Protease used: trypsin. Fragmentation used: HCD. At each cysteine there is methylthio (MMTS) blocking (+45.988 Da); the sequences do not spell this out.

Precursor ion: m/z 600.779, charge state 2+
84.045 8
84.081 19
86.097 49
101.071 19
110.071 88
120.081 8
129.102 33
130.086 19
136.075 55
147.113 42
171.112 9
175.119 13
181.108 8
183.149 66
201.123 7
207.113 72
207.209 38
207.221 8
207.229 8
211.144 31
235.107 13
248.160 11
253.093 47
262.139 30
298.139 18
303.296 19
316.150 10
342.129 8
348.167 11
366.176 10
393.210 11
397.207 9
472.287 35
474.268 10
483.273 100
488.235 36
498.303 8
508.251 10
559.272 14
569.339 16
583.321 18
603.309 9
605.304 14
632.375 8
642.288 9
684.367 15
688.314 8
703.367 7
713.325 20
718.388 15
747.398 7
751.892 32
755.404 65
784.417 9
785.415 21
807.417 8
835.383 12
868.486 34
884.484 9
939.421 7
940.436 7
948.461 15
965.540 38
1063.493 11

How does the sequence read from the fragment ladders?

The precursor's neutral mass is 1199.543 Da, given m/z 600.779 and charge 2+.

y series, C-terminal residue first, counted from water plus a proton (19.018):
y1 147.113: +128.095 = K
y2 262.139: +115.026 = D
y4 488.235: +226.096 = a gap (could be E + P, in either order)
y5 559.272: +71.037 = A
y6 688.314: +129.042 = E
y7 835.383: +147.069 = F
y8 948.461: +113.078 = L/I
y9 1063.493: +115.032 = D
Taking the last y ion from MH+ leaves 137.06 = H

Reading from the N-terminal end, the b series starts at a proton (1.007):
b2 253.093: +252.086 = a gap (could be D + H, in either order)
b3 366.176: +113.083 = L/I
b5 642.288: +276.112 = a gap (could be E + F, in either order)
b6 713.325: +71.037 = A
b8 939.421: +226.096 = a gap (could be E + P, in either order)
End of the b ladder to MH+ - H2O: 243.12 = a gap (could be D + K, or G + W, or R + S, in either order)

What the steps support is HDLFEA<gap 226.096>DK; they leave the rest open. Any L could be I.

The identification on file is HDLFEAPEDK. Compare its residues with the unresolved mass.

Gap 226.096 -> PE (226.095)
Peptide mass: 1199.546 Da (calculated).

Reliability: 0.99
Fragment ions:
84.05 immonium E-H2O
84.08 immonium K-NH3
86.10 immonium L/I
110.07 immonium H
120.08 immonium F
129.10 y1-H2O
130.09 y1-NH3
147.11 y1
253.09 b2
262.14 y2
298.14 internal EAP
342.13 internal PED
348.17 b3-H2O
366.18 b3
488.24 y4
559.27 y5
642.29 b5
688.31 y6
713.33 b6
835.38 y7
939.42 b8
948.46 y8
1063.49 y9